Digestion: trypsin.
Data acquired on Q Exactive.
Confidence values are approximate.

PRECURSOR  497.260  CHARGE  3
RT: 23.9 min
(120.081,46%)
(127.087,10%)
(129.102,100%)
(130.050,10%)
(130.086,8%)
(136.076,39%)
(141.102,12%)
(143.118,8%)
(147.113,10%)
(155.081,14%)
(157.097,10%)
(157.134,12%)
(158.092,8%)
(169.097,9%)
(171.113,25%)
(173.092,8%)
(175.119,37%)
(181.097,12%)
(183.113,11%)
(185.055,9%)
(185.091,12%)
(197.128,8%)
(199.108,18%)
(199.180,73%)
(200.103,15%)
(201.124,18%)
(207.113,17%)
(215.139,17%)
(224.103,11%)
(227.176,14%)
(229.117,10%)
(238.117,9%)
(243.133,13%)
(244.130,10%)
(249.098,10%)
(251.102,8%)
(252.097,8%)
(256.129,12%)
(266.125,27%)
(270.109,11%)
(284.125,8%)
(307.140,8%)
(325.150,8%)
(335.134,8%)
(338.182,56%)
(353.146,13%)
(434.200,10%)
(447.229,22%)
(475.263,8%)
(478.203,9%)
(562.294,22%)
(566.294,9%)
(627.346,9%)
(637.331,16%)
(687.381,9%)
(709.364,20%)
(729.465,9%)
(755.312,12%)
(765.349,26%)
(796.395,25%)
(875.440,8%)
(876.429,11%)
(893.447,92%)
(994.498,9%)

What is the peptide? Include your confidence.
LLDGPTPSFSGDRK
Estimated confidence: firm, 99%

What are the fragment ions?
147.113 y1
475.263 y4
562.294 y5
709.364 y6
796.395 y7
893.447 y8
447.229 y8 2+
994.498 y9
227.176 b2
129.102 y1-H2O
130.086 y1-NH3
875.440 y8-H2O
876.429 y8-NH3
199.180 a2
238.117 GPT-H2O internal
256.129 GPT internal
270.109 DGP internal
120.081 F immonium

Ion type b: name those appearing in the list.
b2.

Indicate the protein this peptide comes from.
6-phosphogluconate dehydrogenase, decarboxylating (AA0117_g11404, A0A177D5X7, Alternaria alternata), residues 306 to 319.

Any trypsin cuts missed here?
1 missed: after R13.

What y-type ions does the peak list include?
y1, y4, y5, y6, y7, y8 and y9.